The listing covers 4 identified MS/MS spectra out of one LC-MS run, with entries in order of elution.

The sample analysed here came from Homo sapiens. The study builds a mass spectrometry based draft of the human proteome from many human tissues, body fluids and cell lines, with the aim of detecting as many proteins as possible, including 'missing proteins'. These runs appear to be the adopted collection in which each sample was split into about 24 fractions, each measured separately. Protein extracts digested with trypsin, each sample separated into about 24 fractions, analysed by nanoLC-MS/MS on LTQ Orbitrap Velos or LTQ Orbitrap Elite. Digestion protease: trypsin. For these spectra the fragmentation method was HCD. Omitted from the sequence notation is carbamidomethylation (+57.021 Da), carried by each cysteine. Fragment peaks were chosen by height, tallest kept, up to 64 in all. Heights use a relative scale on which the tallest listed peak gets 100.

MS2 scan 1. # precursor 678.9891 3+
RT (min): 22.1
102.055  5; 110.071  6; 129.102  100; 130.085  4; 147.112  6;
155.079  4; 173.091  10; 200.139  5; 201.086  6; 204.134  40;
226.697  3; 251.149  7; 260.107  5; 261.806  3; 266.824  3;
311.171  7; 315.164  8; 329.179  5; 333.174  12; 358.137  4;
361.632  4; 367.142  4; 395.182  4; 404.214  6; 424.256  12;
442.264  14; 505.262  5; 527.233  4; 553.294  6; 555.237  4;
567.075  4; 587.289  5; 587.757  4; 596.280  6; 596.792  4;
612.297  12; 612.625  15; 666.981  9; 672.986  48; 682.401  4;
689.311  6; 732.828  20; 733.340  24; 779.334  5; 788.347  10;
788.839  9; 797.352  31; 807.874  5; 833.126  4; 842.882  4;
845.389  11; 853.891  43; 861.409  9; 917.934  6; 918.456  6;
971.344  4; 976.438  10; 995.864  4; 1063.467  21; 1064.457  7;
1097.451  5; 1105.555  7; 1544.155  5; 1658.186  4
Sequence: EAKLESADKSDQNNTAEGK [99%]
Intensity explained: 79%
Protein's organism: Homo sapiens
Measured neutral mass: 2033.945 Da
Identified fragments:
129.102,y1-H2O
672.986,parent-H2O^3+
853.891,y16^2+
204.134,y2
797.352,y15^2+
733.340,y7
1063.467,y10
732.828,y14^2+
442.264,b4
424.256,b4-H2O
333.174,y3
612.297,y17^3+
845.389,y16-NH3^2+
173.091,a2
788.347,y15-H2O^2+
976.438,y9
788.839,y15-NH3^2+
861.409,y8
315.164,y3-H2O
311.171,b3-H2O
689.311,y13^2+
917.934,y17^2+
404.214,y4
553.294,b5-H2O
596.280,y11^2+
201.086,b2
147.112,y1
505.262,y5
807.874,b15-NH3^2+
200.139,int. AK
102.055,a1
329.179,b3
130.085,y1-NH3
842.882,b16-H2O^2+
358.137,int. DQN

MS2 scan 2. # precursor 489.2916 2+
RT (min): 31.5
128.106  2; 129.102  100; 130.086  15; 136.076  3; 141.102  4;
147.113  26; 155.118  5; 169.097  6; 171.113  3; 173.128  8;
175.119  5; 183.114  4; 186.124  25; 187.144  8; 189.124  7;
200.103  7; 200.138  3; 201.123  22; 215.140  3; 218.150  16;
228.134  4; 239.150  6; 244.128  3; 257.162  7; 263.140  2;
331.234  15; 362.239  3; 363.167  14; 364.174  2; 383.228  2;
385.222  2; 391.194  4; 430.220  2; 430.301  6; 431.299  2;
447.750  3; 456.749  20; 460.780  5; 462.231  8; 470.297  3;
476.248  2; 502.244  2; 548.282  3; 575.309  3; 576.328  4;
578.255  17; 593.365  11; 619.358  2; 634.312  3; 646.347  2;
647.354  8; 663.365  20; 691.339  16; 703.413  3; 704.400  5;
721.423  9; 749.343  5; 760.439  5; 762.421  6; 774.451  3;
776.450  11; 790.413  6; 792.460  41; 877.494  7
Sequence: GKAQYVLAK [99%]
Intensity explained: 65%
Protein's organism: Homo sapiens
Measured neutral mass: 976.569 Da
Identified fragments:
129.102,y1-H2O
792.460,y7
147.113,y1
186.124,b2
201.123,y2-NH3
218.150,y2
331.234,y3
130.086,y1-NH3
363.167,int. AQY
593.365,y5
721.423,y6
647.354,b6
462.231,int. AQYV
200.103,int. AQ
257.162,b3
239.150,b3-H2O
169.097,b2-NH3
430.301,y4
760.439,b7
460.780,y8^2+
704.400,y6-NH3
391.194,int. QYV
200.138,y2-H2O
548.282,b5
136.076,Y immonium
619.358,a6
263.140,int. YV
385.222,b4

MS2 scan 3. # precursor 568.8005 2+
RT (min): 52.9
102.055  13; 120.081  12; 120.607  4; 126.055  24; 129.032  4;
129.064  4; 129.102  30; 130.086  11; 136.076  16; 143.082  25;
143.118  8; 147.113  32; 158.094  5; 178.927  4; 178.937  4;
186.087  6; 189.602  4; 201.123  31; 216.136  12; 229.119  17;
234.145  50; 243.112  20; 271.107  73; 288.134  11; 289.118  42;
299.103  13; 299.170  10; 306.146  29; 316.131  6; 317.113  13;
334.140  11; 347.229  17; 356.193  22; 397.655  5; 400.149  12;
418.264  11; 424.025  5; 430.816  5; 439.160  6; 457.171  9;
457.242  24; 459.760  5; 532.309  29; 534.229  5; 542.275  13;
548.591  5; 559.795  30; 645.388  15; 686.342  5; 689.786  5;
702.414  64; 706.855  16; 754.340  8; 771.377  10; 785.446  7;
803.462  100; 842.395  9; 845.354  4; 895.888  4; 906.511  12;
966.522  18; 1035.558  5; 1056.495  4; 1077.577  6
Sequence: [+42.0106]-QYTGINAISK [99%]
Intensity explained: 58%
Protein's organism: Homo sapiens
Measured neutral mass: 1135.586 Da
Identified fragments:
803.462,y8
702.414,y7
234.145,y2
147.113,y1
201.123,int. IS
559.795,parent-H2O^2+
129.102,y1-H2O
306.146,a2
532.309,y5
143.082,a1
356.193,int. GINA
966.522,y9
347.229,y3
136.076,Y immonium
645.388,y6
317.113,b2-NH3
216.136,y2-H2O
418.264,y4
130.086,y1-NH3
334.140,b2
299.170,int. INA
785.446,y8-H2O
316.131,b2-H2O
186.087,int. NA
158.094,int. NA-CO

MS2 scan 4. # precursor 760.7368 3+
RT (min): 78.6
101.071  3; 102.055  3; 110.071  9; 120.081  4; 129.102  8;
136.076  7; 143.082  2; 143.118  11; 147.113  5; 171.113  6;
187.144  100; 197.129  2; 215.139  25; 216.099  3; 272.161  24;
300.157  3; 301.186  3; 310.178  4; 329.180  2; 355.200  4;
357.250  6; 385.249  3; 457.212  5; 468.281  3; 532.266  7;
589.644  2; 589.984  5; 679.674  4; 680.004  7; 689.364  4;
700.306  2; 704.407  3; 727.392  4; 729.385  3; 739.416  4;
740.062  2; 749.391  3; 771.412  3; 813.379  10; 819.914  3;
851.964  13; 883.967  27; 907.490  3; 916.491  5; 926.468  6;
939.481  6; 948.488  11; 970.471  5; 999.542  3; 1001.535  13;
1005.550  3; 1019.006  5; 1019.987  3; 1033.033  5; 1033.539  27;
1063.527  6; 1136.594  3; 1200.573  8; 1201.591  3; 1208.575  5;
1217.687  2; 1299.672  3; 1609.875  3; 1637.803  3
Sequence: TLGIEPEKLVHHILQDM[+15.9949]YK [99%]
Intensity explained: 76%
Protein's organism: Homo sapiens
Measured neutral mass: 2279.189 Da
Identified fragments:
187.144,a2
1033.539,y17^2+
883.967,y14^2+
215.139,b2
272.161,b3
851.964,y14-CH4SO^2+
143.118,int. LG-CO
948.488,y15^2+
813.379,y6
110.071,H immonium
129.102,y1-H2O
1200.573,y9
136.076,Y immonium
532.266,y8^2+
171.113,int. LG
939.481,y15-H2O^2+
926.468,y7
357.250,a4
1063.527,y8
147.113,y1
916.491,y15-CH4SO^2+
457.212,y3
355.200,int. PEK
310.178,y2
689.364,y17^3+
468.281,int. PEKL
102.055,E immonium
704.407,int. PEKLVH
385.249,b4
101.071,Q immonium
300.157,int. GIE
700.306,y5
197.129,b2-H2O
1217.687,b11